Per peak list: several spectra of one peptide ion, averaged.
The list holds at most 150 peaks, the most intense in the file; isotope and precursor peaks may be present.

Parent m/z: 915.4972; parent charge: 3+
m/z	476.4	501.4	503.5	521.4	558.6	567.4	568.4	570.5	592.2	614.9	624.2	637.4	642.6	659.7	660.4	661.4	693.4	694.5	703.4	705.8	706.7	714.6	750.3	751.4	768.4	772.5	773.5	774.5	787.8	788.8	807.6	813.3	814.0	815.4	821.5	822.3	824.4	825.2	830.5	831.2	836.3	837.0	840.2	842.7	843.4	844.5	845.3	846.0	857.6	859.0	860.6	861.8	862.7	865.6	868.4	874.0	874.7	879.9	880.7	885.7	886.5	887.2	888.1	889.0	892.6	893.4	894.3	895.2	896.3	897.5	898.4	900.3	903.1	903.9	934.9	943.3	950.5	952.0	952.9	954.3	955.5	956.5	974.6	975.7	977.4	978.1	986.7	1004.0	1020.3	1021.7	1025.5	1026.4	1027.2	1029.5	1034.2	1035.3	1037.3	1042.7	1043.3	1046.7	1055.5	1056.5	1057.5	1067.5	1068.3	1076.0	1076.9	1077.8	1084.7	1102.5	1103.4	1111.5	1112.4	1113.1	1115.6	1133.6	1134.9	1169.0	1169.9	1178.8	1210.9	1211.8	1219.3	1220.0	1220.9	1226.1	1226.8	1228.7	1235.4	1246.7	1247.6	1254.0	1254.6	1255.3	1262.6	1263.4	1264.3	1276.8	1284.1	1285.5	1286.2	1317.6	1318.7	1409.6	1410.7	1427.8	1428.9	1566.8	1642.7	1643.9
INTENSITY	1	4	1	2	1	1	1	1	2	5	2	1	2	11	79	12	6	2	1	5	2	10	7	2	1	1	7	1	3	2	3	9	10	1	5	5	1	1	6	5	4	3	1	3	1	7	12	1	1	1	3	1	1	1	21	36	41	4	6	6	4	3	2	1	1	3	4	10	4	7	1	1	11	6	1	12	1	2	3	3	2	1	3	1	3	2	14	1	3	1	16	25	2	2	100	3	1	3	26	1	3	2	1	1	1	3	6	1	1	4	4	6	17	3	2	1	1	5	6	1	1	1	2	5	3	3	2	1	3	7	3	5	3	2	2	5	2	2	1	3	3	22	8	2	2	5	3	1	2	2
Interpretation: [iTRAQ8plex]-PVPFTAESLAPEVQNSIPSSLTR
Chance of being right: 0.90
Mods: an iTRAQ 8-plex tag on the N-terminus
Formula: C115[13C]7H198N31[15N]O39
Explained intensity: 41%
Protein match: Glycine dehydrogenase (decarboxylating) 1, mitochondrial (GLDP1, Q94B78)
Location: 513-535
Ion assignments: 501.4 is b2, 659.7 is b10 2+, 660.4 is y6, 661.4 is y6 iso1, 714.6 is y13 2+, 773.5 is y7, 774.5 is y7 iso1, 813.3 is b13-H2O 2+, 860.6 is y8, 943.3 is b15 2+, 974.6 is y9, 975.7 is y9 iso1, 986.7 is b16 2+, 1034.2 is b17-H2O 2+, 1043.3 is b17 2+, 1102.5 is y10, 1246.7 is b9, 1247.6 is b9 iso1, 1317.6 is b10, 1318.7 is b10 iso1, 1427.8 is y13, 1428.9 is y13 iso1

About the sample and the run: Taxon: Arabidopsis thaliana. Acquired with CID fragmentation. Fragments were measured at unit resolution, so match them within 0.5 m/z.